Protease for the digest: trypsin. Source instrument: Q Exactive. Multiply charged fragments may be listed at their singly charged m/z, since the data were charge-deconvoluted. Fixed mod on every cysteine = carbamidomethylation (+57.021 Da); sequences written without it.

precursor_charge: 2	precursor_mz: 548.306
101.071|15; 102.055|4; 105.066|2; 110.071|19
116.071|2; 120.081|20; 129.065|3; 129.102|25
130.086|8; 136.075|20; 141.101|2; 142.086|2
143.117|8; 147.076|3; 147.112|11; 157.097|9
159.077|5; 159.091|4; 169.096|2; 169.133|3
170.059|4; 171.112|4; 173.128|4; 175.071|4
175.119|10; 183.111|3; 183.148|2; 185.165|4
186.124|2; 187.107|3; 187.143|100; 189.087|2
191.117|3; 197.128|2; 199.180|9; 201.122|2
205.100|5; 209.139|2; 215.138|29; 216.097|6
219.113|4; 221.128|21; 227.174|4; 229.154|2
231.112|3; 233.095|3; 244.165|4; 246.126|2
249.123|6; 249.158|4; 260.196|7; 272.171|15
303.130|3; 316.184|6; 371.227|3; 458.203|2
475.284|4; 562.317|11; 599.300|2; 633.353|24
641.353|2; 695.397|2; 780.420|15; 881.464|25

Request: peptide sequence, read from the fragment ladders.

Precursor: m/z 548.306; charge: 2+; neutral mass: 1094.597 Da.

y ions, from the C-terminus, starting at water plus a proton (19.018):
y1 147.112: +128.094 = K
y2 260.196: +113.084 = L/I
y4 475.284: +215.088 = possibly N + T, or Q + S
y5 562.317: +87.033 = S
y6 633.353: +71.036 = A
y7 780.420: +147.067 = F
y8 881.464: +101.044 = T
Remaining mass between the last y ion and MH+: 214.14 = possibly L/I + T

With a proton (1.007) as the starting point, the b ladder from the N-terminus reads:
b2 215.138: +214.131 = possibly L/I + T
b3 316.184: +101.046 = T

From these steps alone: {214.131}TFAS{215.088}LK. Leu and Ile weigh the same, so both are written L.

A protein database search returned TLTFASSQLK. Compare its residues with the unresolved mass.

The gap of 214.131 is TL, calculated 214.132.
The gap of 215.088 is SQ, calculated 215.091.
Peptide mass: 1094.597 Da (calculated).

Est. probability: 0.99
Peak labels:
101.071 imm(Q)
120.081 imm(F)
129.102 y1-H2O
130.086 y1-NH3
147.076 internal SS-CO
147.112 y1
159.077 internal AS
175.071 internal SS
187.143 a2
191.117 internal FA-CO
197.128 b2-H2O
215.138 b2
216.097 internal SQ
219.113 internal FA
221.128 internal TF-CO
231.112 internal TF-H2O
249.123 internal TF
260.196 y2
303.130 internal SSQ
316.184 b3
371.227 y3-NH3
475.284 y4
562.317 y5
633.353 y6
780.420 y7
881.464 y8